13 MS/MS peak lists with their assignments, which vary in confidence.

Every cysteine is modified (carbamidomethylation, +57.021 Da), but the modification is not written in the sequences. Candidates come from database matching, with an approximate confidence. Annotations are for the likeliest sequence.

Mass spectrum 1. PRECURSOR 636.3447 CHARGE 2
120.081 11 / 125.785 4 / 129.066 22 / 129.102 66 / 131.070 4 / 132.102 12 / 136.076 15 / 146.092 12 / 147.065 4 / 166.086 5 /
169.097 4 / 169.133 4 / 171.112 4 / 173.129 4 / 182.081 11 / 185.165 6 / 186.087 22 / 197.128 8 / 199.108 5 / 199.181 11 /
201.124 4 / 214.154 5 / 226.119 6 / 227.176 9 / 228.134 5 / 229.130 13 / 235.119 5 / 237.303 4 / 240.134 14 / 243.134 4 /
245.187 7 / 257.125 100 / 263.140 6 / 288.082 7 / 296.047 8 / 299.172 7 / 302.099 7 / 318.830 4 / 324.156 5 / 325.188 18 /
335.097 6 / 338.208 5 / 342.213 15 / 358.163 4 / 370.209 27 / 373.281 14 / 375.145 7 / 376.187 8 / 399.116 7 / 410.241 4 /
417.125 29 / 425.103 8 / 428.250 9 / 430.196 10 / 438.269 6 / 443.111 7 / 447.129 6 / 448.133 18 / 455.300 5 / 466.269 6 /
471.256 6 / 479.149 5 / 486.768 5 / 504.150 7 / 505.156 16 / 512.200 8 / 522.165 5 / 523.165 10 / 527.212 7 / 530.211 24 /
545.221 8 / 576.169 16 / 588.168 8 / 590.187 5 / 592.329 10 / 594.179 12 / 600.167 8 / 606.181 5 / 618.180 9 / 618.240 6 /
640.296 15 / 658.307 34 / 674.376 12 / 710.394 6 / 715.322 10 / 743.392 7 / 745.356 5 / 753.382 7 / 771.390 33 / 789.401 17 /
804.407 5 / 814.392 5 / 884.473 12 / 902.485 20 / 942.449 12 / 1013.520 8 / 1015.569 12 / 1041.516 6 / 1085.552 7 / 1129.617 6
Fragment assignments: b3 257.13, y7-H2O 771.39, internal DDGE 417.13, b4 370.21, b2 129.07, y8 902.49, y7 789.40, a4 342.21, y3 373.28, a3 229.13, y1 132.10, y8-H2O 884.47, y6 674.38, y9 1015.57, internal DGEK 430.20, internal GEKI 428.25, y2-H2O 227.18, internal GQI 299.17, internal DGE 302.10, y2 245.19, internal DDG 288.08, b5-NH3 466.27
Peptide: AGQIIDDGEKIL - firm, 99%

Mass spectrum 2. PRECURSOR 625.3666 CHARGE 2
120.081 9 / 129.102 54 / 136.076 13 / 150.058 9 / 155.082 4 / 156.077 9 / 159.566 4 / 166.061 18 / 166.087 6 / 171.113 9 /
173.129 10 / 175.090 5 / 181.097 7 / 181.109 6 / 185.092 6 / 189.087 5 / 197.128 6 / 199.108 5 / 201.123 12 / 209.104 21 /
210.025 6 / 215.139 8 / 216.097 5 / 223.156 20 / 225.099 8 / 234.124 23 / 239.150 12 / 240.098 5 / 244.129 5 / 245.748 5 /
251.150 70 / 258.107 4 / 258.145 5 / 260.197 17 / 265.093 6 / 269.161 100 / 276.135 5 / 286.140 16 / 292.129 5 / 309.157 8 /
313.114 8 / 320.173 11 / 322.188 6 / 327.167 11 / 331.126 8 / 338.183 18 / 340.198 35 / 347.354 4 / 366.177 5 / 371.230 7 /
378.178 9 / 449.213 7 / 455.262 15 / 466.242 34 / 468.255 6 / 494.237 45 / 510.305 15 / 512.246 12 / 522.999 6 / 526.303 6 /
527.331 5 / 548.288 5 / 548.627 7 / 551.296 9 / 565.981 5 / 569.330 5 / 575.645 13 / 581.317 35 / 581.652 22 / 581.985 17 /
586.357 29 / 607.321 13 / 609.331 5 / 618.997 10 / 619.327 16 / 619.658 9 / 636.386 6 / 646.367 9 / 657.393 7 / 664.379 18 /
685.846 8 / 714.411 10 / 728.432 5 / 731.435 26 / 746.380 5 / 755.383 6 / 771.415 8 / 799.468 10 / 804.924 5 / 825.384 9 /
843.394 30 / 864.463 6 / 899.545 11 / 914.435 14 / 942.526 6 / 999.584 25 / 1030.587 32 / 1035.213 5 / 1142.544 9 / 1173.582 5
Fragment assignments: b2 251.15, y5 586.36, y10 999.58, a2 223.16, b3 338.18, b7 664.38, y2 260.20, b3-H2O 320.17, y8 799.47, b7-H2O 646.37, y3-NH3 371.23, y6 657.39, a7 636.39, y7 728.43, y5-NH3 569.33
Peptide: LHSIAAAPTQKL - firm, 99%

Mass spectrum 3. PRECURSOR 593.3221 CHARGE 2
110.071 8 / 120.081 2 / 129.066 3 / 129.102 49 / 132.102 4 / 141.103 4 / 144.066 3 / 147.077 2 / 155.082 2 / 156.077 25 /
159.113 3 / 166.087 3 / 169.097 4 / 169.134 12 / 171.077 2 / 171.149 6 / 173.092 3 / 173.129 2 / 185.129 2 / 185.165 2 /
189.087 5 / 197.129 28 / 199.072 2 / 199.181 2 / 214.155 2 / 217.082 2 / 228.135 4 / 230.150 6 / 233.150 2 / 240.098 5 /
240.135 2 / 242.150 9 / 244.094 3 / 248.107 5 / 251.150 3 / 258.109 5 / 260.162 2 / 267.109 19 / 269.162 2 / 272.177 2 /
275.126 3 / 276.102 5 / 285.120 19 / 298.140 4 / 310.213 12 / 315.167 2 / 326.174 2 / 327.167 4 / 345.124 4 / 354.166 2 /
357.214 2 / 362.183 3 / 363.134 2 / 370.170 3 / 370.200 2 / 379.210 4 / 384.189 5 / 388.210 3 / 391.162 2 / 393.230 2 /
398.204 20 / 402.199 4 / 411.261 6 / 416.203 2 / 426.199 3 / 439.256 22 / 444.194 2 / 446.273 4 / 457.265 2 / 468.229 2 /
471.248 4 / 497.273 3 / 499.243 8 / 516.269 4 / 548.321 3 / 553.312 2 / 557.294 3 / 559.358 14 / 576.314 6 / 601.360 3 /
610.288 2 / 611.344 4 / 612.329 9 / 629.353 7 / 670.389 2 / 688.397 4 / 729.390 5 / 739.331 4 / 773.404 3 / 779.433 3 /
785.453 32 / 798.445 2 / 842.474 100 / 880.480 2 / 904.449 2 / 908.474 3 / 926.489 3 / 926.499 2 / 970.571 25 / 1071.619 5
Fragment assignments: b5-NH3 612.33, b2 242.15, imm. H 110.07, b4-NH3 499.24, b5 629.35, b3 379.21, y1 132.10, b5-H2O 611.34, b4 516.27, b8-H2O 908.47, a5 601.36, y5 557.29, b3-NH3 362.18, b7-H2O 779.43, b8 926.49, a2 214.16, y2 260.16
Peptide: QLHHLPAEQL - good, 90%

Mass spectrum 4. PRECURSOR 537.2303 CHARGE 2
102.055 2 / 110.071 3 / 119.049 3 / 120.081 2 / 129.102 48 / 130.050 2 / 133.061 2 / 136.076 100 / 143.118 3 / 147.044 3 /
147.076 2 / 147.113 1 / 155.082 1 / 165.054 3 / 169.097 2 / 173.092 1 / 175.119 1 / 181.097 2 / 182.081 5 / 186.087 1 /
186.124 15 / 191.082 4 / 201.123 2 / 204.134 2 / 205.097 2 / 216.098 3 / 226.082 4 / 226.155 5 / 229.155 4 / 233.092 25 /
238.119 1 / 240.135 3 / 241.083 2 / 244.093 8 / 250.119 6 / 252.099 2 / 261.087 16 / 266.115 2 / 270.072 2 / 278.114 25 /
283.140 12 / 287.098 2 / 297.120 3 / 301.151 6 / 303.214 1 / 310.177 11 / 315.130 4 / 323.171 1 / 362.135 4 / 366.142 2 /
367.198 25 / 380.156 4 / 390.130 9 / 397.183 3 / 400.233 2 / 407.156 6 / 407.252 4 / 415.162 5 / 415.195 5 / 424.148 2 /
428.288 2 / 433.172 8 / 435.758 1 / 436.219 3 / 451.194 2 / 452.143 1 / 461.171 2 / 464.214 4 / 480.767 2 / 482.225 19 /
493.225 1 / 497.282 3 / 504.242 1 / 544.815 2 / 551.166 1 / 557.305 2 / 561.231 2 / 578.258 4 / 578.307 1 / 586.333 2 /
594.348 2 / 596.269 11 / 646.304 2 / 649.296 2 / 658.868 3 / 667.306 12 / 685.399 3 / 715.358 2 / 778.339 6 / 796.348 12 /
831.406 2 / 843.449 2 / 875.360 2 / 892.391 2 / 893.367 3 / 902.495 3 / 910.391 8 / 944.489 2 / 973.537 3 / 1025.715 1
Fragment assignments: imm. Y 136.08, b2 278.11, b2-NH3 261.09, y6 796.35, y5 667.31, y2 310.18, b3-NH3 390.13, y7 910.39, b3 407.16, y6-H2O 778.34, a2 250.12, y1 182.08, y7-NH3 893.37, b7-NH3 875.36, imm. E 102.06, y5-H2O 649.30
Peptide: YNENNEKY - good, 90%

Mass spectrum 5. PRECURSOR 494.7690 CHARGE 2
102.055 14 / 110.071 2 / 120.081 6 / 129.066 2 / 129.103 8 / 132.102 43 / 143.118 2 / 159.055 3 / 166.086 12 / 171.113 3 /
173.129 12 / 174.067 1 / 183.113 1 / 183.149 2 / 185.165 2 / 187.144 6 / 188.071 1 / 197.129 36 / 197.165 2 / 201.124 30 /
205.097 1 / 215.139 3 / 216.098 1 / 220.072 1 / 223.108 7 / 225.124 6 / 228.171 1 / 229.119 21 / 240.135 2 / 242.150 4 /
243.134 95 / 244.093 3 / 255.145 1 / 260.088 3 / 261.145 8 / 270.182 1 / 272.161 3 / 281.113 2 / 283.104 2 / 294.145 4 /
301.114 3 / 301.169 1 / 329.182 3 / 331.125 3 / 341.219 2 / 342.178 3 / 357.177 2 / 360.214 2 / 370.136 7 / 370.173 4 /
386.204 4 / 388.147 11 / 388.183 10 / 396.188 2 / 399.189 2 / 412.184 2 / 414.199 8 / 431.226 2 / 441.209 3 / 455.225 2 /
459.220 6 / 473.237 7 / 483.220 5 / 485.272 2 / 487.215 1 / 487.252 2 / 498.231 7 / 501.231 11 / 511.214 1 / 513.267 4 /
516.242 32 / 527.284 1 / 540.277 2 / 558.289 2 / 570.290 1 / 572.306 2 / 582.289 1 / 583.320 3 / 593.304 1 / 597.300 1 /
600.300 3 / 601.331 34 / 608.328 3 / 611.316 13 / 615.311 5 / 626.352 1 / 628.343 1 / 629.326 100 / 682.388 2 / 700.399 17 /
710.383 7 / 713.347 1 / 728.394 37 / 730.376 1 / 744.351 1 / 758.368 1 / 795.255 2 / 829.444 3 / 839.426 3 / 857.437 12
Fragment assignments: b7 629.33, y2-H2O 243.13, y1 132.10, b8 728.39, a7 601.33, b6 516.24, internal VE-CO 201.12, internal VE 229.12, a8 700.40, imm. E 102.06, b7-H2O 611.32, b9 857.44, b4 388.18, y2 261.15, b8-H2O 710.38, b6-H2O 498.23, b5 459.22, internal AGI 242.15, b4-H2O 370.17, internal GDAG 301.11, b9-H2O 839.43, b5-H2O 441.21, internal SGDA 331.13, internal SGD 260.09, a9 829.44, internal GI 171.11, internal GDA 244.09, internal AGIV 341.22, y3 360.21, internal DAGI 357.18, a5 431.23, internal GI-CO 143.12, internal AG 129.07, b3-H2O 255.15, internal GIV 270.18
Peptide: KSGDAGIVEL - good, 95%

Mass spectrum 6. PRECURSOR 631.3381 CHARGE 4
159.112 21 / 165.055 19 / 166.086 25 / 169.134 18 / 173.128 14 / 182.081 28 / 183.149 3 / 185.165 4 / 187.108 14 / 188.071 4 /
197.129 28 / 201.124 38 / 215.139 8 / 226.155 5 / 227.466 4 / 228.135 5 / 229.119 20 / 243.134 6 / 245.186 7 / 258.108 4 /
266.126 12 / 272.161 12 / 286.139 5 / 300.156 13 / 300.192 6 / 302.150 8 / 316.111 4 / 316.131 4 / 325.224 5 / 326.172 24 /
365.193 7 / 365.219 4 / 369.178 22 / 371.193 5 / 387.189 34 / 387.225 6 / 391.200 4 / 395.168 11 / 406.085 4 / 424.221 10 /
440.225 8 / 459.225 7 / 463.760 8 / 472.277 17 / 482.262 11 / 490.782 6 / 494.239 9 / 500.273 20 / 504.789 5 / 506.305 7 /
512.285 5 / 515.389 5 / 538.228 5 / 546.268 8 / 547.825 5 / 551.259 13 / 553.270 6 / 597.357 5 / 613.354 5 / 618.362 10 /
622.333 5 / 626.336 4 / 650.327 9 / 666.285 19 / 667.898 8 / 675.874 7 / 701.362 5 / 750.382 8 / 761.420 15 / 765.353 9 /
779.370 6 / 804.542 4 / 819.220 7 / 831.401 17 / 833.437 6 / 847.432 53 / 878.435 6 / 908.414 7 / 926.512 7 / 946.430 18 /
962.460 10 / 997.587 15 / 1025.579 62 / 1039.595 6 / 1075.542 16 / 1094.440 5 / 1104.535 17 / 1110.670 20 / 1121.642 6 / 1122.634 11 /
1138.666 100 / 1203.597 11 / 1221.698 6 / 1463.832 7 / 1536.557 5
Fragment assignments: b10 1138.67, b9 1025.58, y1 182.08, internal PVE 326.17, a10 1110.67, y8 946.43, y7 831.40, a9 997.59, internal EHQ 395.17, b11(2+) 618.36, internal VEHQ 494.24, y4 546.27, b8(2+) 463.76, b12(2+) 667.90, b8 926.51, b13 1463.83, internal PDFV 459.23, internal HQV 365.19, b10-NH3 1121.64, b2 226.16, b3 325.22, internal IDG 286.14, y3-H2O 391.20
Peptide: KPVKNPDFVIPVEIDGVEHQVY - firm, 99%

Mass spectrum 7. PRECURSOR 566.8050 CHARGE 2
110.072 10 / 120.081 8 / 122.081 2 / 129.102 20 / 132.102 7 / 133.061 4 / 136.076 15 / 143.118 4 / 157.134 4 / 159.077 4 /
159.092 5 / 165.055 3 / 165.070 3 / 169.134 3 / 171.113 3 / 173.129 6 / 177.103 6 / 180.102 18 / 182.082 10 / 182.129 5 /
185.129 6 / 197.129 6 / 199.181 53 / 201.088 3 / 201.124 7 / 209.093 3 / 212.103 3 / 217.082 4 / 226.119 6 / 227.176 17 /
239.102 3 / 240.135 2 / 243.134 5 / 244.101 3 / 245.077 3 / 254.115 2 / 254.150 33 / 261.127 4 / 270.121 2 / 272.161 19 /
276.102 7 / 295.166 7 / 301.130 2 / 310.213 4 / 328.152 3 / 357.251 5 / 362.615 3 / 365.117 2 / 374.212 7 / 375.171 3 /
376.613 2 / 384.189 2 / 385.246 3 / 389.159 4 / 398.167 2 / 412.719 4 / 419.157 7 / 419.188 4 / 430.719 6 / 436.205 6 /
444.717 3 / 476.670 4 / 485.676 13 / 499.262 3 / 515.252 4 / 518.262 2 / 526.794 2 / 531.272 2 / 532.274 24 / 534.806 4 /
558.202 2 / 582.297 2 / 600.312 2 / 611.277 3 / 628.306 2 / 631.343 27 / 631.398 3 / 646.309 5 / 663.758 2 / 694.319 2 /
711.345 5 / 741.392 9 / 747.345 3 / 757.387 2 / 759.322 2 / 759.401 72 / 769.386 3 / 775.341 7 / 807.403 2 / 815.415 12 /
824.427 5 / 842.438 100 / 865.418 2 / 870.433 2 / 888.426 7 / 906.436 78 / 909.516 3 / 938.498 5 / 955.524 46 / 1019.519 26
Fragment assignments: y7-CH4SO 842.44, y7 906.44, y6 759.40, a2 199.18, y8-CH4SO 955.52, y5 631.34, y8 1019.52, y4 532.27, b2 227.18, y6-H2O 741.39, y1 132.10, b3 374.21, y7-H2O 888.43, y2-H2O 243.13, y4-NH3 515.25, p-CH4SO(2+) 534.81, b3-CH4SO 310.21, internal QVRD 499.26, internal M[+15.9949]QV 375.17, y7-H2O(2+) 444.72, internal M[+15.9949]QVR 531.27
Peptide: ILM[+15.9949]QVRDEL - firm, 98%

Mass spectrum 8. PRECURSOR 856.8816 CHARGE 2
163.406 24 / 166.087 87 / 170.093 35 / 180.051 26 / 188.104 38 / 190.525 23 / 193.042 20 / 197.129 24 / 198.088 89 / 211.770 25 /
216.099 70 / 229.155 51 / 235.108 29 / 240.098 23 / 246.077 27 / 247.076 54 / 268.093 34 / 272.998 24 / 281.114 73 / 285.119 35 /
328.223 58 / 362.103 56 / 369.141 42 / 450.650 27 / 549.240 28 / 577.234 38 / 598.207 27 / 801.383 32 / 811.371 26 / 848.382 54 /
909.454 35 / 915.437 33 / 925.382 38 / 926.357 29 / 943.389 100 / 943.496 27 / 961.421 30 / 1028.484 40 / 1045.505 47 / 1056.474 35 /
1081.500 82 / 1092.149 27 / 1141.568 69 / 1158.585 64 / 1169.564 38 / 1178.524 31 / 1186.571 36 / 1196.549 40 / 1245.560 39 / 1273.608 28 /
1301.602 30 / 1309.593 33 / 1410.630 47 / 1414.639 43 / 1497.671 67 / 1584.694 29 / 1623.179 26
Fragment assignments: b9-NH3 943.39, b2-H2O 198.09, y1 166.09, y9 1081.50, y2 281.11, b2 216.10, y13 1497.67, a11 1158.59, internal MDD 362.10, internal MD 247.08, p-NH3(2+) 848.38, y12 1410.63, b13-H2O 1414.64, a2 188.10, b11-NH3 1169.56, b11 1186.57, b3-H2O 285.12, y7 909.45, b10-NH3 1056.47, y11 1309.59, y10-NH3 1178.52, y14 1584.69
Peptide: QSSTNNGDRIIMDDF - firm, 99%

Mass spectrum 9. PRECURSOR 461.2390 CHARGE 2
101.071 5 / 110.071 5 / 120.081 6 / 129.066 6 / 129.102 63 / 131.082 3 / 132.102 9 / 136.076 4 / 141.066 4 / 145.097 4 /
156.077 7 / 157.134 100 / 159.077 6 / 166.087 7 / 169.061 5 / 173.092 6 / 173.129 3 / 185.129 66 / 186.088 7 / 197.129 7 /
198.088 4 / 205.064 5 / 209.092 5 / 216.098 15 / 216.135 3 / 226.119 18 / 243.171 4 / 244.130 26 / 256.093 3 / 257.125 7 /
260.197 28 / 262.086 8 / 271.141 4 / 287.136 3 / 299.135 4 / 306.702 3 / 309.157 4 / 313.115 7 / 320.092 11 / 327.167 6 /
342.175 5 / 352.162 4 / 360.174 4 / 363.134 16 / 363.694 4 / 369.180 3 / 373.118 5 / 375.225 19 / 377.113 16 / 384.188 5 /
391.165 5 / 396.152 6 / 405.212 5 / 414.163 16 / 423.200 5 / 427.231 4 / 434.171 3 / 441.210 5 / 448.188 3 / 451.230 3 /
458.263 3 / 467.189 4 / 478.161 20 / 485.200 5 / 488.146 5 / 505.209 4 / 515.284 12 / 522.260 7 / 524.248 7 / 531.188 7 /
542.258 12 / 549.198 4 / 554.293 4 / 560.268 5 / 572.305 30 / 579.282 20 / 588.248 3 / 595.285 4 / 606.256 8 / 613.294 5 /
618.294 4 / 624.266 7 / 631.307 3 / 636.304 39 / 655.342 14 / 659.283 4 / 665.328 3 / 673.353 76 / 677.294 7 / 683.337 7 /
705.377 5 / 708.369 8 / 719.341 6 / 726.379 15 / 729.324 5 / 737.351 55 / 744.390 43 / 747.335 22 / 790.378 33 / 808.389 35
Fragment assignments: a2 157.13, y7-CH4SO 673.35, b2 185.13, y7 737.35, y8-CH4SO 744.39, y6 636.30, y8 808.39, b8 790.38, y6-CH4SO 572.31, y2 260.20, y5 579.28, y3 375.23, internal GGM[+15.9949]D 377.11, internal TGGM[+15.9949] 363.13, b8-CH4SO 726.38, internal TGG 216.10, y5-CH4SO 515.28, internal GM[+15.9949]D 320.09, y1 132.10, internal GGM[+15.9949] 262.09, y4 522.26, y7-H2O 719.34, internal M[+15.9949]DK 391.17, internal TGG-H2O 198.09, y2-NH3 243.17, y6-H2O 618.29, y7-H2O(2+) 360.17, y4-CH4SO 458.26, internal GM[+15.9949]DK 448.19, internal ATGG 287.14, y7(2+) 369.18
Peptide: IATGGM[+15.9949]DKL - firm, 99%

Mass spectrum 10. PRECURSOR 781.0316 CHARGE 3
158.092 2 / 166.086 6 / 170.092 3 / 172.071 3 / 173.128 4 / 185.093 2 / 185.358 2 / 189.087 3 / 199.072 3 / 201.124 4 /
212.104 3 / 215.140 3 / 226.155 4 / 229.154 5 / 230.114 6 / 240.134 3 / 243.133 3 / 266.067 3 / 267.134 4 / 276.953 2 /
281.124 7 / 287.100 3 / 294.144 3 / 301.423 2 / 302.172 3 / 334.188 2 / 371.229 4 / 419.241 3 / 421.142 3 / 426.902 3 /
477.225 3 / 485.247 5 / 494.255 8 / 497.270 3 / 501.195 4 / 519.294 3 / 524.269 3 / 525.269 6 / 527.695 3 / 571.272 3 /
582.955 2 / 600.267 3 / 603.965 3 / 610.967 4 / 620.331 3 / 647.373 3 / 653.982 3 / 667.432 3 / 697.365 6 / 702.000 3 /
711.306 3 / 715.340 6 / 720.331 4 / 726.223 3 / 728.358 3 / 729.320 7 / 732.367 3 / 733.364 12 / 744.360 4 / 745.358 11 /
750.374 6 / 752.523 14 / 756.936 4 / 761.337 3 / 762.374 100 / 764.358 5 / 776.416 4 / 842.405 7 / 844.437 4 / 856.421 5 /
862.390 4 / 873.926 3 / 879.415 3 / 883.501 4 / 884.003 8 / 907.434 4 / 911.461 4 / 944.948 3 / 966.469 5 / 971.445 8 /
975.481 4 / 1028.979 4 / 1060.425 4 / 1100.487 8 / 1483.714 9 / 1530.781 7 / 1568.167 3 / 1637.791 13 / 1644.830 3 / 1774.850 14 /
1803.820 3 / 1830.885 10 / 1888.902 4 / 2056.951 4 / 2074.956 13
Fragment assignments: b15 1774.85, b14 1637.79, b18 2074.96, b12 1483.71, b8 971.45, b9 1100.49, b6 729.32, b7 842.41, y1 166.09, internal DVRN 485.25, b18-H2O 2056.95, b18-H2O(2+) 1028.98, b16 1888.90, y2 267.13, b8-H2O(2+) 477.23, b15-NH3(2+) 879.42, b16(2+) 944.95, b6-H2O 711.31
Peptide: EDVRNDLEELNRPGHNADTF - firm, 99%

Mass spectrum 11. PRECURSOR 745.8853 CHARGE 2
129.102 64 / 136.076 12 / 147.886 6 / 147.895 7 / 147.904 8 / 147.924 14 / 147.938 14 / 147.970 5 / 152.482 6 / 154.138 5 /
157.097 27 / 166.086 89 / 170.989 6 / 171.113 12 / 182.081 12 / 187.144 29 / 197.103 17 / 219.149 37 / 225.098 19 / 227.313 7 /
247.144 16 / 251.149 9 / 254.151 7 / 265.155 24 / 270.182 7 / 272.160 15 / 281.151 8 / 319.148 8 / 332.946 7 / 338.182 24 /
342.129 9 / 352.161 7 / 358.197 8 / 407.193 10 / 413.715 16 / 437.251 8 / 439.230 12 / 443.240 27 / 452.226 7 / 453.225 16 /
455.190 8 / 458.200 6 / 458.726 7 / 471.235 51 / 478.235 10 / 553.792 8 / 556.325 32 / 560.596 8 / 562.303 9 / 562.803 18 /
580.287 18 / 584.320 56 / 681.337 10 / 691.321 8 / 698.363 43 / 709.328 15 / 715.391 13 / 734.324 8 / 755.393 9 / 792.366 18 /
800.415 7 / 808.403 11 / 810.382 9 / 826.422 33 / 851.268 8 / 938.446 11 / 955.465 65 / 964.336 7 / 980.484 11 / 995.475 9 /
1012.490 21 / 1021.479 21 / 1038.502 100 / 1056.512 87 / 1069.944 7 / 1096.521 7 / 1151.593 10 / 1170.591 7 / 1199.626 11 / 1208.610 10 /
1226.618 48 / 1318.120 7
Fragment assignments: b9-H2O 1038.50, y1 166.09, b9 1056.51, b8 955.47, internal GV-CO 129.10, b5 584.32, b4 471.24, b11 1226.62, b6 698.36, a2 219.15, b7 826.42, a5 556.33, internal GV 157.10, a4 443.24, y2 265.16, internal SHI 338.18, internal SH 225.10, internal SH-CO 197.10, b7(2+) 413.72, b2 247.14, b4-H2O 453.23, internal TIG 272.16, internal IG 171.11, b8-NH3 938.45, b10-H2O 1151.59, b8(2+) 478.24, b6-NH3 681.34, b11-H2O 1208.61, internal HI 251.15, internal VSHI 437.25, internal IGV 270.18, internal SHIN 452.23, internal TIG-H2O 254.15
Peptide: FVSHINQETIGVF - firm, 99%

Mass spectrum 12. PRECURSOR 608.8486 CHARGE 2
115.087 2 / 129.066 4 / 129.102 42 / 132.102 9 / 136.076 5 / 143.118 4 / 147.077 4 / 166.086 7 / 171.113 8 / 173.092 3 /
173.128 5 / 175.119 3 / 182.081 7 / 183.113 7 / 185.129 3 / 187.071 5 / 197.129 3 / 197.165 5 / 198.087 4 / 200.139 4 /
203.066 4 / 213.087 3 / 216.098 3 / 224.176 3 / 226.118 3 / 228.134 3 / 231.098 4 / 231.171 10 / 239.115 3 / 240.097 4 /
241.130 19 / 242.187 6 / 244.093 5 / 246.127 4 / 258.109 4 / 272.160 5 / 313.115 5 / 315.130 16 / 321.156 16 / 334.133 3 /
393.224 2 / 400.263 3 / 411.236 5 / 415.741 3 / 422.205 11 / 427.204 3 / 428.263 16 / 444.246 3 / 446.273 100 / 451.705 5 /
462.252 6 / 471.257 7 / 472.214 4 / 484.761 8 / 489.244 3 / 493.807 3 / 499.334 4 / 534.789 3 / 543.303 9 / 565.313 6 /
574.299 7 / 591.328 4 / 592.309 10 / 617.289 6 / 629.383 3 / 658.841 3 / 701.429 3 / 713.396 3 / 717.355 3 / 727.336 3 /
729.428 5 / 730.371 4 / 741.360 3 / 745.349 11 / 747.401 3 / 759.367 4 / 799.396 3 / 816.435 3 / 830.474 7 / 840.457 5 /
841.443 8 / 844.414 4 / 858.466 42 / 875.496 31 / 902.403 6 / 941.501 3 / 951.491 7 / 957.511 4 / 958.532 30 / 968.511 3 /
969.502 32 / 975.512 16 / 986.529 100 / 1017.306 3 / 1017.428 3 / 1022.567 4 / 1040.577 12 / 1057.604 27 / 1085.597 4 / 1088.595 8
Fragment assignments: b8 986.53, b7 858.47, b8-NH3 969.50, a8 958.53, a9 1057.60, y8 975.51, y2 231.17, b9(2+) 543.30, y1 132.10, b7-NH3 841.44, y9 1088.60, b8-H2O(2+) 484.76, a7 830.47, b2 242.19, b7-H2O 840.46, b6 729.43, b9 1085.60, b4 499.33, a6 701.43, b2-H2O 224.18, b8-H2O 968.51, b9-NH3(2+) 534.79
Peptide: KLTRETEQVL - firm, 98%

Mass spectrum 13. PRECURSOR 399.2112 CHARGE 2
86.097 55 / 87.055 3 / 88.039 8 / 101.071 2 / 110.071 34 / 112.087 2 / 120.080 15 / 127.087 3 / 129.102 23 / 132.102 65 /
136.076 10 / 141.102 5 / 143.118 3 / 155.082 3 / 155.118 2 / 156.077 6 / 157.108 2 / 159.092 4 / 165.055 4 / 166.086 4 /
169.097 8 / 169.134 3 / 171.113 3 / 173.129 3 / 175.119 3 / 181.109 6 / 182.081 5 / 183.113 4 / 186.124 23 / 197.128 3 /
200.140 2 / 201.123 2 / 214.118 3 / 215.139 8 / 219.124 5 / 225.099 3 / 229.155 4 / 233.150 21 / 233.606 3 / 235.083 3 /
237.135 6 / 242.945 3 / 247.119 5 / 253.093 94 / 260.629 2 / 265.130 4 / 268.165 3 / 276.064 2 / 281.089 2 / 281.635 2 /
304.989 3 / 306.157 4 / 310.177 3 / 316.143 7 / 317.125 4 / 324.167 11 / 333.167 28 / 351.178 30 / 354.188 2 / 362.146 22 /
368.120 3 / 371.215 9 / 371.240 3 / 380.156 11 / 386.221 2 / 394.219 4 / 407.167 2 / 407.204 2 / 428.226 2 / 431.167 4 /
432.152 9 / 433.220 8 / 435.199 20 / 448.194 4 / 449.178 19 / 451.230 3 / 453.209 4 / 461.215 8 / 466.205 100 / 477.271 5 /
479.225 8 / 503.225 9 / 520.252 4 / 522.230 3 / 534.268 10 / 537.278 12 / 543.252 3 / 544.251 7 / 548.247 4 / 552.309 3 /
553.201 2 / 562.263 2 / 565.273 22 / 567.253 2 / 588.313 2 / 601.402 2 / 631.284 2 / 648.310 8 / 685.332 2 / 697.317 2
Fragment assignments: b4 466.21, internal HD 253.09, y1 132.10, imm. L/I 86.10, imm. H 110.07, b3 351.18, b3-H2O 333.17, a2 186.12, b5 565.27, y2 233.15, b4-NH3 449.18, a5 537.28, b6-H2O 648.31, imm. D 88.04, y2-H2O 215.14, internal VH 237.14, internal HDVT 453.21, b5-NH3 548.25, b4-H2O 448.19, internal VT-H2O 183.11, internal VT-CO 173.13, b2 214.12, internal VHDV 451.23, internal HD-CO 225.10, a1 87.06, b4(2+) 233.61, internal VT 201.12
Peptide: NVHDVTL - fair, 75%

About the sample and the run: Sample origin: Caenorhabditis elegans. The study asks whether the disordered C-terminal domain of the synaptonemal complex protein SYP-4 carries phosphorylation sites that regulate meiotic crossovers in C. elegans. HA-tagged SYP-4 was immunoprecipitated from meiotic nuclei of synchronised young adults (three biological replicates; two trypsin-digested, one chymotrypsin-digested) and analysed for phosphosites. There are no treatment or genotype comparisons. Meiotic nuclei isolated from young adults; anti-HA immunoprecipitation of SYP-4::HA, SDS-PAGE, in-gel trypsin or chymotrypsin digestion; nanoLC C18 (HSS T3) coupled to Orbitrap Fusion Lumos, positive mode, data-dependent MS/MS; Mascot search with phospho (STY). Digestion was done with chymotrypsin.